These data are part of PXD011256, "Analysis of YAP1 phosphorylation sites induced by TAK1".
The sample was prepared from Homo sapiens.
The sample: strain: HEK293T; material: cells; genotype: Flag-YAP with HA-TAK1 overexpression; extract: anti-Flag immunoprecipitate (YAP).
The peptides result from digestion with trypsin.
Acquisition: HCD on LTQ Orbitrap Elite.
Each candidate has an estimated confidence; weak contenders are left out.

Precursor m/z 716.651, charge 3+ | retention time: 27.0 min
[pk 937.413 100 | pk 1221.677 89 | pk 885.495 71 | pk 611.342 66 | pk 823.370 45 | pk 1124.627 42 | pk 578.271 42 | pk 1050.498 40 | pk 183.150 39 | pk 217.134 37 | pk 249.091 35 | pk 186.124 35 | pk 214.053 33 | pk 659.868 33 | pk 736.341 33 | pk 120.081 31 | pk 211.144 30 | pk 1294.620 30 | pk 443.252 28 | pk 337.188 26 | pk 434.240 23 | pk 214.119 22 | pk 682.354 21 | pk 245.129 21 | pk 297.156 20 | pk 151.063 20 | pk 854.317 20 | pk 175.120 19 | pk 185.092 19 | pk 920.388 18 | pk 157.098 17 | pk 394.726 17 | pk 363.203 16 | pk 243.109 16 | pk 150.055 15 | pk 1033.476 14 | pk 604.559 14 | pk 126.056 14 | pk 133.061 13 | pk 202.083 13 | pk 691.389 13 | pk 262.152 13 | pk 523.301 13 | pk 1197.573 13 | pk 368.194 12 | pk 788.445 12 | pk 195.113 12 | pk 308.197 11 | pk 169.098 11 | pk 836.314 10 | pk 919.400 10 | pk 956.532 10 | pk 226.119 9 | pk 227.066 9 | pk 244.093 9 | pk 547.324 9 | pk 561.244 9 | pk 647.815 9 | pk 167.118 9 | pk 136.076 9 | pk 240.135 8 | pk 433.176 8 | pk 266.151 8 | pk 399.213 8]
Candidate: TM(ox)TTNSSDPFLNSGTYH(ox)SR (0.55); alternatively anything else (0.45)
Neutral mass: 2146.931 Da
Fragment assignments: {"y1 +R": 175.120, "y2 +S": 262.152, "y4 +YH(ox)": 578.271, "y6 +GT": 736.341, "y7 +S": 823.370, "y8 +N": 937.413, "y9 +L": 1050.498, "y10 +F": 1197.573, "y11 +P": 1294.620, "y11++": 647.815, "b2 +TM(ox)": 249.091, "b8": 854.317, "y2-NH3": 245.129, "y4-NH3": 561.244, "y8-H2O": 919.400, "y8-NH3": 920.388, "y9-NH3": 1033.476, "b2-CH4SO": 185.092, "b4-H2O": 433.176, "b8-H2O": 836.314, "F immonium": 120.081, "Y immonium": 136.076}